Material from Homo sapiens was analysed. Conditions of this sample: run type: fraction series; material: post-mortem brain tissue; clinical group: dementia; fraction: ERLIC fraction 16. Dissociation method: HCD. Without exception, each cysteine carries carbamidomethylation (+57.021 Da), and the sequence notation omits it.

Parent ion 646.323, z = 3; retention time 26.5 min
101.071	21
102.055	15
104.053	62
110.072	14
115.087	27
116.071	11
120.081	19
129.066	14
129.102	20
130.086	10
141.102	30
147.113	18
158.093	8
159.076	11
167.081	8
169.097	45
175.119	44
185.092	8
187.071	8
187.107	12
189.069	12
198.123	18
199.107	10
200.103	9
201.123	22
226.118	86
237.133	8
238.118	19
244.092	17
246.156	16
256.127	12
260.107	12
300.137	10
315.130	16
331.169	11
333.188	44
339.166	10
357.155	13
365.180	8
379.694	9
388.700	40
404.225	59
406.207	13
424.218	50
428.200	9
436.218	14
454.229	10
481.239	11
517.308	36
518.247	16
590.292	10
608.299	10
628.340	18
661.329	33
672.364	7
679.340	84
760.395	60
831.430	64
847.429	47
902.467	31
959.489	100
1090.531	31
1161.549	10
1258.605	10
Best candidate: PQPTPSAPAMGAADQLASAR
Assignment confidence: very strong
PTMs: none; Calculated monoisotopic mass: 1935.9473 Da; Bond coverage: 14 of 19; Organism: Homo sapiens; Precursor neutral mass: 1935.947 Da; Order not shown by the fragments: P1-Q2, P3-T4, P5-S6, P8-A9, D14-Q15
Identified fragments: [(101.071, "immonium Q"), (104.053, "immonium M"), (129.066, "GA internal"), (141.102, "AP-CO internal"), (158.093, "y1-NH3"), (159.076, "SA internal"), (167.081, "PS-H2O internal"), (169.097, "AP internal"), (175.119, "y1"), (185.092, "PS internal"), (187.071, "AD internal"), (189.069, "MG internal"), (198.123, "a2"), (199.107, "PT internal"), (200.103, "GAA internal"), (226.118, "b2"), (238.118, "PSA-H2O internal"), (244.092, "DQ internal"), (246.156, "y2"), (256.127, "PSA internal"), (260.107, "AMG internal"), (300.137, "PAM internal"), (315.130, "ADQ internal"), (333.188, "y3"), (357.155, "PAMG internal"), (404.225, "y4"), (406.207, "b4-H2O"), (424.218, "b4"), (454.229, "PTPSA internal"), (517.308, "y5"), (590.292, "b6-H2O"), (608.299, "b6"), (628.340, "y6-NH3"), (661.329, "b7-H2O"), (679.340, "b7"), (760.395, "y7"), (831.430, "y8"), (847.429, "b9"), (902.467, "y9"), (959.489, "y10"), (1090.531, "y11")]